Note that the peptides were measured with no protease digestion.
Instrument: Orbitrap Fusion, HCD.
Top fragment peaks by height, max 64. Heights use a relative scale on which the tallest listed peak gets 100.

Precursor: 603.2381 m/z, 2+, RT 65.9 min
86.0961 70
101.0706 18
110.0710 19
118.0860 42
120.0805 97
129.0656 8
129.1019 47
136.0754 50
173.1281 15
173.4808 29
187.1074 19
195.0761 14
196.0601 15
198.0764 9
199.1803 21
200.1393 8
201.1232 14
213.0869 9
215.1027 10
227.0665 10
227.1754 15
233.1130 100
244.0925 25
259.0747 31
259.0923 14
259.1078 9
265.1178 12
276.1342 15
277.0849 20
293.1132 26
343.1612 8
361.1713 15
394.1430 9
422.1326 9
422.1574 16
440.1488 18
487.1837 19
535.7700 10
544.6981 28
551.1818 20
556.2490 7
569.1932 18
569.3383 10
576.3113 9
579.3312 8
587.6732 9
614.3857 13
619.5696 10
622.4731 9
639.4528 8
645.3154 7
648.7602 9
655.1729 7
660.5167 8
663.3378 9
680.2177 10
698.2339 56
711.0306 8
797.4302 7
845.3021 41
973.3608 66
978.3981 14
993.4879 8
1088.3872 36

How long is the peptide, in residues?
9 residues long.

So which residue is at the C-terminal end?
Valine, written V.

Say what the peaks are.
y1	118.09
y2	233.11
y3	361.17
b2	277.08
b3	440.15
b4	569.19
b5	698.23
b6	845.30
b7	973.36
b8	1088.39
y2-H2O	215.10
y3-H2O	343.16
b2-CH4SO	213.09
b2-H2O	259.07
b4-H2O	551.18
b5-H2O	680.22
QD internal	244.09
EE internal	259.09
YE-CO internal	265.12
FQ internal	276.13
YE internal	293.11
YEE internal	422.16
imm. Q	101.07
imm. F	120.08
imm. Y	136.08

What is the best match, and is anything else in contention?
EM[Oxidation]YEEFQDV
Certainty: high

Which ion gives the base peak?
m/z 233.1130 = y2; the last 2 residues (DV), charge 1+.

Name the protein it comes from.
Exosome RNA helicase MTR4 (MTREX, P42285), residues 201 to 209.

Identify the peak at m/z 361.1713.
Ion y3 is the peak at m/z 361.1713: the last 3 residues (QDV), charge 1+.